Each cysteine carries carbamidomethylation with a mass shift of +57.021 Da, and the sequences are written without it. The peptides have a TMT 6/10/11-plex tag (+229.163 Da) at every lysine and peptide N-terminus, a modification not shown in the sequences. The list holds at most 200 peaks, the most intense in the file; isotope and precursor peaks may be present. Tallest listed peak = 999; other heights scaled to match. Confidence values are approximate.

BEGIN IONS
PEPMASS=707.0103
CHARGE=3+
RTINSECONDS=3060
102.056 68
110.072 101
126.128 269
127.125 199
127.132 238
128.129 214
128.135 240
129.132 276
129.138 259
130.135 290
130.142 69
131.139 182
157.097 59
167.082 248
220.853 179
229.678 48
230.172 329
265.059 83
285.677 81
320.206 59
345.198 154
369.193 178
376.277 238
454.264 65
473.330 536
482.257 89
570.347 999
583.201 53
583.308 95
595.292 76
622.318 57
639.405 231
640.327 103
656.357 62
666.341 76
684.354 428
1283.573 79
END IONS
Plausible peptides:
  DHTTPSENGDVPS[Phospho]PK - near certain
Mods: phosphorylation on S13
Mass error: +2.6 ppm
Explained intensity: 75%
Order not shown by the fragments: P5-D10
What each peak is: 376.277 [y1], 473.330 [y2], 640.327 [y3], 369.193 [y4^2+], 345.198 [b1], 482.257 [b2], 583.308 [b3], 684.354 [b4], 1283.573 [b10], 622.318 [y3-18], 639.405 [y4-98], 320.206 [y4-98^2+], 666.341 [b4-18], 454.264 [a2], 656.357 [a4], 265.059 [int PS[Phospho]], 102.056 [immonium E], 110.072 [immonium H], 230.172 [cleaved tag], 126.128 [tag reporter], 127.125 [tag reporter], 127.132 [tag reporter], 128.129 [tag reporter], 128.135 [tag reporter], 129.132 [tag reporter], 129.138 [tag reporter], 130.135 [tag reporter], 130.142 [tag reporter], 131.139 [tag reporter]

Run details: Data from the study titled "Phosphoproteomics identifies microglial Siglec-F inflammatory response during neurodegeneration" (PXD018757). The origin of the sample is Mus musculus. The sample: method: TMT labelled, phosphopeptide enrichment, LC-MS/MS. Digested with trypsin. These are HCD spectra.